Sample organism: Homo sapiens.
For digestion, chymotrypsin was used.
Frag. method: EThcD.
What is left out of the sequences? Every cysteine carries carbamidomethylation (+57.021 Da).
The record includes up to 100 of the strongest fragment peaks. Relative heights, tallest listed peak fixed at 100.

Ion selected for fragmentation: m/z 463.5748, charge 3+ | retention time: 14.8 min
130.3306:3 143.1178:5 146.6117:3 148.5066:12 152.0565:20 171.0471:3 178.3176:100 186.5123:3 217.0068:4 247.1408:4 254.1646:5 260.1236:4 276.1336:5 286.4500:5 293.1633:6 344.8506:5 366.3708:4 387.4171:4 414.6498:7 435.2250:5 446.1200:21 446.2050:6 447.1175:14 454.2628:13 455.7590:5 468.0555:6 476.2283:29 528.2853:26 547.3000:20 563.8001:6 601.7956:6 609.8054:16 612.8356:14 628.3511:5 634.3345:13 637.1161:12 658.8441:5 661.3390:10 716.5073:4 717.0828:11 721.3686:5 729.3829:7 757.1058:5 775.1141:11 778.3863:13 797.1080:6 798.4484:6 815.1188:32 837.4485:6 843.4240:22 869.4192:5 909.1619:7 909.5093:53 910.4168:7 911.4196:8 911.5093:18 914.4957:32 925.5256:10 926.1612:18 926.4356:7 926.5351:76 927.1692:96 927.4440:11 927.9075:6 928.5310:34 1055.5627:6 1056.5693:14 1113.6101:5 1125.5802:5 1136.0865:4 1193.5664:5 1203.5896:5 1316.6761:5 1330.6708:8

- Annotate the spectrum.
  y4 435.2250, y11^2+ 609.8054, z5 547.3000, z6 661.3390, z8 914.4957, z11^2+ 601.7956, c5 476.2283, c7 729.3829, c8 843.4240, c12^2+ 612.8356, z11+1 1203.5896, z12+1 1316.6761, a2 143.1178

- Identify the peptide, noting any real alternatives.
  GLGCARPNKPGVY
ID confidence: 0.99
Other possibilities: none